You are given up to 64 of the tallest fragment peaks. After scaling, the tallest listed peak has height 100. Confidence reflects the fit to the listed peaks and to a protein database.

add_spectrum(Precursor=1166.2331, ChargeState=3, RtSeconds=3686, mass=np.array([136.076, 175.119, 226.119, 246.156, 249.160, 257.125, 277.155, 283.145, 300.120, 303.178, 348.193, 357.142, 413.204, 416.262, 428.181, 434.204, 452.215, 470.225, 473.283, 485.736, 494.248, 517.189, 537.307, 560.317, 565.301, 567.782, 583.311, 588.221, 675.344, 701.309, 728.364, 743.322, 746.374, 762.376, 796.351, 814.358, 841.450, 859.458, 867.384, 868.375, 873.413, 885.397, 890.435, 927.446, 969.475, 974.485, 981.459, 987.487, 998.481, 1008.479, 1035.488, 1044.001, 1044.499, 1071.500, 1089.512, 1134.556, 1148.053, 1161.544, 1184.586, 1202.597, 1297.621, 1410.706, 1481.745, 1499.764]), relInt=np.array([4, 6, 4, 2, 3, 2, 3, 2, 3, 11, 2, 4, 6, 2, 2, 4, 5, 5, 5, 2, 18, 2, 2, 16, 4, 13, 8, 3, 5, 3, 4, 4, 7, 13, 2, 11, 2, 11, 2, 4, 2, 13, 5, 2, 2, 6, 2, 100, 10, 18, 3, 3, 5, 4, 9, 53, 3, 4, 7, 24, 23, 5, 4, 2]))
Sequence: LGPSDIYLDDLPSLDSENAALYFPQSDSGLGAR (0.99)
Modifications: none
Theoretical neutral mass: 3495.6682 Da
Precursor error: +2.7 ppm
Matched intensity: 81%
Peak assignments: 136.076 -> imm Y; 175.119 -> y1+; 226.119 -> int. PQ; 246.156 -> y2+; 249.160 -> int. IY-CO; 257.125 -> int. NAA; 277.155 -> int. IY; 300.120 -> int. PSD; 303.178 -> y3+; 348.193 -> int. ALY; 357.142 -> int. GPSD; 413.204 -> int. PSDI; 416.262 -> y4+; 428.181 -> int. PQSD; 452.215 -> b5-H2O+; 470.225 -> b5+; 473.283 -> y5+; 485.736 -> y10-NH3++; 494.248 -> y10++; 560.317 -> y6+; 565.301 -> b6-H2O+; 567.782 -> y11++; 583.311 -> b6+; 675.344 -> y7+; 728.364 -> b7-H2O+; 746.374 -> b7+; 762.376 -> y8+; 841.450 -> b8-H2O+; 859.458 -> b8+; 873.413 -> y9-NH3+; 890.435 -> y9+; 969.475 -> y10-H2O+; 974.485 -> b9+; 987.487 -> y10+; 1071.500 -> b10-H2O+; 1089.512 -> b10+; 1134.556 -> y11+; 1148.053 -> y22++; 1184.586 -> b11-H2O+; 1202.597 -> b11+; 1297.621 -> y12+; 1410.706 -> y13+; 1481.745 -> y14+; 1499.764 -> b14+

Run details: Derived from Homo sapiens. Fragmented using HCD.